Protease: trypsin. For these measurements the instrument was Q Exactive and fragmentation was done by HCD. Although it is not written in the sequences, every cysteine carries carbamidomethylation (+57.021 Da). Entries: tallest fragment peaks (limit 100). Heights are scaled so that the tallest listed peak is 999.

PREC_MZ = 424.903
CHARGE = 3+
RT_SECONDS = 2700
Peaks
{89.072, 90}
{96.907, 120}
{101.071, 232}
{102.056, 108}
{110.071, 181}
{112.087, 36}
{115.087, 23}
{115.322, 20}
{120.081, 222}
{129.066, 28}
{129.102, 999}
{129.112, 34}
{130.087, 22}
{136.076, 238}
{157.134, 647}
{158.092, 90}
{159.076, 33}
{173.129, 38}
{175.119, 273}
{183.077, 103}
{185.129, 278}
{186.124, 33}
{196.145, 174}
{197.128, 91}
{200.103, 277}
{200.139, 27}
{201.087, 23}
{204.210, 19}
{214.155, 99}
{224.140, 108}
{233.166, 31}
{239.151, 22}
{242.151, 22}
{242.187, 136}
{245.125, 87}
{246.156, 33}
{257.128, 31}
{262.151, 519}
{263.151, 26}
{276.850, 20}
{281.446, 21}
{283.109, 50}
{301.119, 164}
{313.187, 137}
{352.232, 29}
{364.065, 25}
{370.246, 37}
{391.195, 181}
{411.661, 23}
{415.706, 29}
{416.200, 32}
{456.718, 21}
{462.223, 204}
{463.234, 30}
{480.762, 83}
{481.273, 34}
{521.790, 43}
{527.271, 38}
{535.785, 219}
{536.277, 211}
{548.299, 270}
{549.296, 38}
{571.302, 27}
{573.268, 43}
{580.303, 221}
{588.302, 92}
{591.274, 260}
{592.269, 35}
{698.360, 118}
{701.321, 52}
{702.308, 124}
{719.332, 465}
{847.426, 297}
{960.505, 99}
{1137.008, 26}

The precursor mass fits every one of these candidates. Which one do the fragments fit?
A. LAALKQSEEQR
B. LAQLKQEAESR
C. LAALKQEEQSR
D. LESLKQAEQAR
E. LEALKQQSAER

Choice B (LAQLKQEAESR).

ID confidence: 99%
Peak labels:
- 175.119: y1
- 262.151: y2
- 391.195: y3
- 591.274: y5
- 719.332: y6
- 847.426: y7
- 960.505: y8
- 480.762: y8^2
- 580.303: y10^2
- 185.129: b2
- 313.187: b3
- 158.092: y1-NH3
- 245.125: y2-NH3
- 573.268: y5-H2O
- 701.321: y6-H2O
- 702.308: y6-NH3
- 415.706: y7-NH3^2
- 535.785: y9-H2O^2
- 536.277: y9-NH3^2
- 571.302: y10-H2O^2
- 157.134: a2
- 183.077: internal EA-H2O
- 200.103: internal AQ
- 201.087: internal EA
- 214.155: internal QL-CO
- 242.151: internal QL
- 242.187: internal LK
- 370.246: internal QLK
- 101.071: immonium Q
- 102.056: immonium E
- 112.087: immonium R-NH3
- 129.112: immonium R